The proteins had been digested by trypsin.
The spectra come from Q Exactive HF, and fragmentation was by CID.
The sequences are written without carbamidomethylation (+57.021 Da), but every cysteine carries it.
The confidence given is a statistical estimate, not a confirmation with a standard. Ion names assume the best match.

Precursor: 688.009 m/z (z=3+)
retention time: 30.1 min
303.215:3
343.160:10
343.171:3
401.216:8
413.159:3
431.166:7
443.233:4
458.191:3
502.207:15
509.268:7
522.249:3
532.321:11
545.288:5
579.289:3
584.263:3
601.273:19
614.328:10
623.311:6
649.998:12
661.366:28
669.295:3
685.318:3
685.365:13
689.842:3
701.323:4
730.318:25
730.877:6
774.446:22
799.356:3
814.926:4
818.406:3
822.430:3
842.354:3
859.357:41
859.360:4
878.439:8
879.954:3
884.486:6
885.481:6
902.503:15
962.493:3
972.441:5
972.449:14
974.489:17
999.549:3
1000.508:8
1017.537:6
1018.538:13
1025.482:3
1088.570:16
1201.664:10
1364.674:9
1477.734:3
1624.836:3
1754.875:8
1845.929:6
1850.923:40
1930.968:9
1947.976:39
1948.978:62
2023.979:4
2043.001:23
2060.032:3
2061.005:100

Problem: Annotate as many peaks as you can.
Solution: y3 at 401.216, y5 at 614.328, y6 at 685.365, y7 at 822.430, y11 at 1364.674, y13 at 1624.836, y15 at 1850.923, y16 at 1947.976, y16++ at 974.489, y16+++ at 649.998, y16 13C at 1948.978

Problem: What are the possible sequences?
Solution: NPPEFLHEIYHANVPER
P(correct): 99%